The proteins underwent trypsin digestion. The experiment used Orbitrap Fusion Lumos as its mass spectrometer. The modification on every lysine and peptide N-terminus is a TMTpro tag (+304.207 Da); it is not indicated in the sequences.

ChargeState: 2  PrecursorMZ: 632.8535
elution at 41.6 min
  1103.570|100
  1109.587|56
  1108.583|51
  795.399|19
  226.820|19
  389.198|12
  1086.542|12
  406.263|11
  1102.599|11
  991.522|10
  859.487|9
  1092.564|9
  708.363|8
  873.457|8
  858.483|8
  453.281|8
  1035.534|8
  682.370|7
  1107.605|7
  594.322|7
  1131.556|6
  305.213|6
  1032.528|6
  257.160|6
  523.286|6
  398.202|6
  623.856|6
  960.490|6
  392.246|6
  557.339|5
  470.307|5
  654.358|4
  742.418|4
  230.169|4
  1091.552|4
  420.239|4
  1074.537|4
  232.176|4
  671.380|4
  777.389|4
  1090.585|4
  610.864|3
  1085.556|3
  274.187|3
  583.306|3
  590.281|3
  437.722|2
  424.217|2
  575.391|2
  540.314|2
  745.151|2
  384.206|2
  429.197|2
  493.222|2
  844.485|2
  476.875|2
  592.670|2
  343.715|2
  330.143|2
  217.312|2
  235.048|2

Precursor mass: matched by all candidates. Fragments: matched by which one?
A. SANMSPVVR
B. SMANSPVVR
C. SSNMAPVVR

SMANSPVVR (B).

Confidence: very high
Assigned peaks:
274.187  y2
470.307  y4
557.339  y5
671.380  y6
742.418  y7
873.457  y8
392.246  b1
523.286  b2
594.322  b3
708.363  b4
795.399  b5
991.522  b7
1090.585  b8
257.160  y2-NH3
453.281  y4-NH3
540.314  y5-NH3
654.358  y6-NH3
777.389  b5-H2O
398.202  int. NSPV
305.213  tag ion